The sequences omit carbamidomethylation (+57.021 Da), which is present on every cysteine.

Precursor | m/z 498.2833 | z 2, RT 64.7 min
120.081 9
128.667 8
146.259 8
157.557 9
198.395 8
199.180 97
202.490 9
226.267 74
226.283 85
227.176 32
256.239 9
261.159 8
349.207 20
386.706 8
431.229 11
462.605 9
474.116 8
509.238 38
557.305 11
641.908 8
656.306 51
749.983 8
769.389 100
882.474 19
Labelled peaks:
349.207: y3
509.238: y4
656.306: y5
769.389: y6
882.474: y7
227.176: b2
199.180: a2
261.159: IF internal
120.081: imm. F
Rank 1: IIIFCTTK, probability 99%
Modifications: only the fixed ones
Monoisotopic mass: 994.5521 Da
Precursor mass error: -0.1 ppm
Matched intensity: 58%
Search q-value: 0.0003

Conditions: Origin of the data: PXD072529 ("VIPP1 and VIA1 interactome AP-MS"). Organisms in this study: Synechocystis sp. PCC 6803 and Chlamydomonas reinhardtii. Sample conditions: extract: co-immunoprecipitation eluate, in-gel trypsin digest. The proteins underwent trypsin digestion. Fragmentation used: HCD.